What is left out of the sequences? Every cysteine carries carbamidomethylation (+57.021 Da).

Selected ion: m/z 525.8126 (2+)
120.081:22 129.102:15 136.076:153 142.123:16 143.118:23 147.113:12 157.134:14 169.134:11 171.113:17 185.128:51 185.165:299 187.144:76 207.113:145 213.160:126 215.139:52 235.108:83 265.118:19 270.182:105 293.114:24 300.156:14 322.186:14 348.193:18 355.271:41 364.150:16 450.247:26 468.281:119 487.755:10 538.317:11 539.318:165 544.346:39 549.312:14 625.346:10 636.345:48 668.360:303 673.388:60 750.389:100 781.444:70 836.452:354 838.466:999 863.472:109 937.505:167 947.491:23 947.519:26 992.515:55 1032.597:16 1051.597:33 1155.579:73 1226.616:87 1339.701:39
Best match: LVGLEAPSVR(+10) (confidence 99%)
Modified residues: a heavy SILAC label on R10
Elemental formula: C40[13C]6H81N9[15N]4O14
Calculated mass: 1049.6109 Da
Precursor error: -0.2 ppm
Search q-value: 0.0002
Protein: Retinol dehydrogenase 13 (RDH13, Q8NBN7)
Location: 316-325
Residues whose order the peaks leave open: L1-V2, P7-V9
Peak identities: y1 (185.128) | y4 (468.281) | y5 (539.318) | y6 (668.360) | y7 (781.444) | y8 (838.466) | b2 (213.160) | b3 (270.182) | a2 (185.165) | int(GL-CO) (143.118) | int(GL) (171.113) | int(GLE) (300.156)

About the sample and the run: The biological material was derived from Homo sapiens. Sample details: strain: Jurkat T cells with heavy-labelled Raji B cells; material: PD-1-OST affinity-purified complexes from cell lysate; extract: Strep-Tactin affinity purification. enzyme=trypsin. Acquisition was done on Orbitrap Fusion Lumos. Peaks come from MaxQuant's processed lists, in which most multiply charged fragments are given as 1+.